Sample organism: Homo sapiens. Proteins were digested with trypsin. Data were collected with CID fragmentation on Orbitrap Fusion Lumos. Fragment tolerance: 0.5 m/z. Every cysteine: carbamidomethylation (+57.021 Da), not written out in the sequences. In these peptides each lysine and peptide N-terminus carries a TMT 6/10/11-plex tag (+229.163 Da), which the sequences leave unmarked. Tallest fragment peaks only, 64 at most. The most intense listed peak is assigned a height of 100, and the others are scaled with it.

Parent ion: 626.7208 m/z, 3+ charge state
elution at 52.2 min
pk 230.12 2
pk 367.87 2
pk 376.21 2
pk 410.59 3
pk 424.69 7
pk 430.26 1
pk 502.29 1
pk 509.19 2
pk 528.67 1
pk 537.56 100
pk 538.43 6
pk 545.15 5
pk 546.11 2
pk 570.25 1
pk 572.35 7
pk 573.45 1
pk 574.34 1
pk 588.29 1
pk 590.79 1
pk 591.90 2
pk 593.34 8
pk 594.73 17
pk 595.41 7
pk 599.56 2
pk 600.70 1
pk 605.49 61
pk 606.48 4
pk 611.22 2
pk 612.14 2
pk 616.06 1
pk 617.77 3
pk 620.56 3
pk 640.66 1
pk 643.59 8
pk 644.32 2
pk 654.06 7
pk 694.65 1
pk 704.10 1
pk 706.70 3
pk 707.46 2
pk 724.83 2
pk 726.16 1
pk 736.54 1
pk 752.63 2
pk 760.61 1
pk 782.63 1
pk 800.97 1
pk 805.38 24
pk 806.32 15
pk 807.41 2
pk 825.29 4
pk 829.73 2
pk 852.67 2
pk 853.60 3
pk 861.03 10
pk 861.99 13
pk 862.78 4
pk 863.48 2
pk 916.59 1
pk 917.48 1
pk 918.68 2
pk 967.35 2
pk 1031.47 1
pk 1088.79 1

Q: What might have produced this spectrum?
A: SLYPDGSKPVK
Confidence in the match: almost certain, 99%

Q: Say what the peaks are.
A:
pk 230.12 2 ?
pk 367.87 2 ?
pk 376.21 2 ?
pk 410.59 3 ?
pk 424.69 7 ?
pk 430.26 1 ?
pk 502.29 1 ?
pk 509.19 2 ?
pk 528.67 1 ?
pk 537.56 100 y6^2+
pk 538.43 6 ?
pk 545.15 5 ?
pk 546.11 2 ?
pk 570.25 1 ?
pk 572.35 7 y3
pk 573.45 1 y3 isotope
pk 574.34 1 ?
pk 588.29 1 ?
pk 590.79 1 ?
pk 591.90 2 ?
pk 593.34 8 b3
pk 594.73 17 y7^2+
pk 595.41 7 ?
pk 599.56 2 ?
pk 600.70 1 ?
pk 605.49 61 ?
pk 606.48 4 ?
pk 611.22 2 ?
pk 612.14 2 ?
pk 616.06 1 ?
pk 617.77 3 ?
pk 620.56 3 ?
pk 640.66 1 ?
pk 643.59 8 y8^2+
pk 644.32 2 ?
pk 654.06 7 b8^2+
pk 694.65 1 ?
pk 704.10 1 ?
pk 706.70 3 ?
pk 707.46 2 ?
pk 724.83 2 ?
pk 726.16 1 ?
pk 736.54 1 ?
pk 752.63 2 ?
pk 760.61 1 ?
pk 782.63 1 ?
pk 800.97 1 ?
pk 805.38 24 b5
pk 806.32 15 b5 isotope
pk 807.41 2 ?
pk 825.29 4 ?
pk 829.73 2 ?
pk 852.67 2 ?
pk 853.60 3 ?
pk 861.03 10 ?
pk 861.99 13 ?
pk 862.78 4 ?
pk 863.48 2 ?
pk 916.59 1 ?
pk 917.48 1 ?
pk 918.68 2 ?
pk 967.35 2 ?
pk 1031.47 1 ?
pk 1088.79 1 ?

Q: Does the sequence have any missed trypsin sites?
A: No missed sites.

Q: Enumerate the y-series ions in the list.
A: y3, y6, y7 and y8.

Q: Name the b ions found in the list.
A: b3, b5 and b8.

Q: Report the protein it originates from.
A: Transgelin (TAGLN, Q01995), residues 68 to 78.